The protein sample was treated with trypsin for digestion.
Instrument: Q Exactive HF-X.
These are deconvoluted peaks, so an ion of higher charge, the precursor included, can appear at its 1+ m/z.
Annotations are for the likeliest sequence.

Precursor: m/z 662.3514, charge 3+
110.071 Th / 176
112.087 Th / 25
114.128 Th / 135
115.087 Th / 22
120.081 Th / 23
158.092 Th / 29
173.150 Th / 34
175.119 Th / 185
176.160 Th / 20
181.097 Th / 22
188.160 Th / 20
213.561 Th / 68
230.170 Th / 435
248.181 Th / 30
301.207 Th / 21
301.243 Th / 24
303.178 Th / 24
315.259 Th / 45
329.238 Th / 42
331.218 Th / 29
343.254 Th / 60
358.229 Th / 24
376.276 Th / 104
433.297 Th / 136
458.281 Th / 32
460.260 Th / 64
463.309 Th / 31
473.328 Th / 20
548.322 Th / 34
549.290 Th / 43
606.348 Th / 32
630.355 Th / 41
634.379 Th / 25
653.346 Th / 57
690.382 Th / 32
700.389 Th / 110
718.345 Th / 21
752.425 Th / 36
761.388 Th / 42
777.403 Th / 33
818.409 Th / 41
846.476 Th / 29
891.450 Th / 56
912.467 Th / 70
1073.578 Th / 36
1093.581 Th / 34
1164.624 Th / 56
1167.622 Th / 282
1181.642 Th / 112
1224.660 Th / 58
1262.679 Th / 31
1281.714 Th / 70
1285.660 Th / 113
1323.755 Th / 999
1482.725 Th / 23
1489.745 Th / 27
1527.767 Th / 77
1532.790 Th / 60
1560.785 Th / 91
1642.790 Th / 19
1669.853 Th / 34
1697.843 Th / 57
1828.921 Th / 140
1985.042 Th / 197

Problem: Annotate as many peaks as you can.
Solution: 110.071 immonium H, 112.087 immonium R-NH3, 120.081 immonium F, 158.092 y1-NH3, 175.119 y1, 230.170 cleaved tag, 315.259 a1, 343.254 b1, 458.281 b2, 700.389 y6, 761.388 b5, 818.409 b6, 912.467 y8, 1073.578 b8, 1224.660 y11, 1285.660 b10, 1489.745 b12, 1527.767 y14, 1532.790 a13, 1560.785 b13, 1642.790 y15, 1669.853 a14, 1697.843 b14, 1985.042 parent

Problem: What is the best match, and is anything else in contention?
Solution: {"[+229.1629]-IDSSEGVRPDGFAHIR": "99%"}

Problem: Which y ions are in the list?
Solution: y1, y6, y8, y11, y14 and y15.